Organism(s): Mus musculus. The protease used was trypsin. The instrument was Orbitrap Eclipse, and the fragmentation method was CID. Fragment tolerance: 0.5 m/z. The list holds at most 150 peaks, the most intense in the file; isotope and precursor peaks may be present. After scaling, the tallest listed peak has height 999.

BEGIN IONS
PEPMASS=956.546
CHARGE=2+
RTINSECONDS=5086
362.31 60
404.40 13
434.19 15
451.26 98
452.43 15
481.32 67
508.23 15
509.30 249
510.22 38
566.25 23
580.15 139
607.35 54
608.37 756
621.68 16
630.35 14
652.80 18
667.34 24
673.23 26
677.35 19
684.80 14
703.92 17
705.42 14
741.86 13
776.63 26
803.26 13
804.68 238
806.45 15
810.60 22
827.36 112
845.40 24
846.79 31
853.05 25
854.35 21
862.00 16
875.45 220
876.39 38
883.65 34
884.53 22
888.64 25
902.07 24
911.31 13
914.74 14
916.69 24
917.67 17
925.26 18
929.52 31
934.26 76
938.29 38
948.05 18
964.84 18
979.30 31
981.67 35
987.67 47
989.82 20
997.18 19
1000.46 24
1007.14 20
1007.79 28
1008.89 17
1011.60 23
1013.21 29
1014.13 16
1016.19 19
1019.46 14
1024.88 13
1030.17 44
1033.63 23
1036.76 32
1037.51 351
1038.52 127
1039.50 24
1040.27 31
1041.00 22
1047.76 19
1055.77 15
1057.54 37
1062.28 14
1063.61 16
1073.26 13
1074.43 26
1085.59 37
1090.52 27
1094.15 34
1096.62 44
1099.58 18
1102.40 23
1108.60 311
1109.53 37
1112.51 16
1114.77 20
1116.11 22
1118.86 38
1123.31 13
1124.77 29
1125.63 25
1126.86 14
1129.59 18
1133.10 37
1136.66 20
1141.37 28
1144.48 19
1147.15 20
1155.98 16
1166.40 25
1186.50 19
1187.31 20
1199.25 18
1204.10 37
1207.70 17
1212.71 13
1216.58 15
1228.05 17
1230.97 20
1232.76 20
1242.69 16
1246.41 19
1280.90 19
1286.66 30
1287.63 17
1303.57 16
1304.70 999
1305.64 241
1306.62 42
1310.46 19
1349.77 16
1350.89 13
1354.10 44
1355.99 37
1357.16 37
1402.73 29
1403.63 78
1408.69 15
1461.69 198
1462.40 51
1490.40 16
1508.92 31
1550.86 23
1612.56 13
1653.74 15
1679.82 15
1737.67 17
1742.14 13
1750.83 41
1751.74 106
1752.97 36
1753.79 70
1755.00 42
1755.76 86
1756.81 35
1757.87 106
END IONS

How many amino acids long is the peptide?
Number of residues: 12.

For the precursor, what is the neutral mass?
From (m/z − 1.00728) × 2 we get 1911.077 Da.

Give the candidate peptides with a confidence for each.
(tmtpro)-GFVPVAPIC(cam)TDK(tmtpro) (prob. 0.99)

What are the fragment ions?
451.26	y1
566.25	y2
667.34	y3
827.36	y4
1037.51	y6
1108.60	y7
1304.70	y9
1550.86	y11
362.31	b1
509.30	b2
608.37	b3
875.45	b6
1085.59	b8
1461.69	b11
1090.52	y7-H2O
1286.66	y9-H2O
481.32	a2
580.15	a3
452.43	y1 iso1
510.22	b2 iso1
876.39	b6 iso1
1038.52	y6 iso1
1109.53	y7 iso1
1305.64	y9 iso1

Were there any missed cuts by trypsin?
No site was missed.

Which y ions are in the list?
y1, y2, y3, y4, y6, y7, y9 and y11.